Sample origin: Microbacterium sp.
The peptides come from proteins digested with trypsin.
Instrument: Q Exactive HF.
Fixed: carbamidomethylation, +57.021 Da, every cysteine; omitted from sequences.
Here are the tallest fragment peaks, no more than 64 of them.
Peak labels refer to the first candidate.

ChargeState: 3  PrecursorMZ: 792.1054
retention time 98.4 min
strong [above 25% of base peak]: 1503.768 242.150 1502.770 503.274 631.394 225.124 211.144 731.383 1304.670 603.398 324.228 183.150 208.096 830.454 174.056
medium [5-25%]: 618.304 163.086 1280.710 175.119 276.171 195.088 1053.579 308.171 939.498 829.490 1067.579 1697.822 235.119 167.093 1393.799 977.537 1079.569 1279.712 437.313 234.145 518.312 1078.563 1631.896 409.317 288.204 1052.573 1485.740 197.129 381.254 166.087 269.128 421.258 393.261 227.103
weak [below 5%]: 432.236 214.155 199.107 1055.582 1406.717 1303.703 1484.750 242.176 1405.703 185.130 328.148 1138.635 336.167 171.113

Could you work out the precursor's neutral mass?
With 1.00728 as the proton mass, (m/z − 1.00728) × 3 = 2373.294 Da.

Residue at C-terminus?
That is arginine (R).

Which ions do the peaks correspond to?
167.093 int GH-CO | 171.113 int IG | 175.119 y1 | 183.150 int PL-CO | 195.088 int GH | 199.107 int PT | 211.144 int PL | 214.155 a2 | 225.124 b2-NH3 | 227.103 int PE | 235.119 int HP | 242.150 b2 | 308.171 int IGH | 324.228 int PLL | 328.148 int TPE | 336.167 int HPT | 421.258 int LIGH | 432.236 y3 | 437.313 int PLLI | 503.274 y4 | 618.304 y5 | 631.394 int PLLIGH | 731.383 y6 | 830.454 y7 | 977.537 y8 | 1078.563 y9 | 1079.569 y9 iso1 | 1279.712 b12-NH3 | 1304.670 y11 | 1405.703 y12 | 1406.717 y12 iso1 | 1484.750 y13-H2O | 1485.740 y13-NH3 | 1502.770 y13 | 1503.768 y13 iso1

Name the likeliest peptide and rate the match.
{"IQPLLIGHPTPETFVIDAWAR": 0.99}

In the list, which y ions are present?
y1, y3, y4, y5, y6, y7, y8, y9, y11, y12 and y13.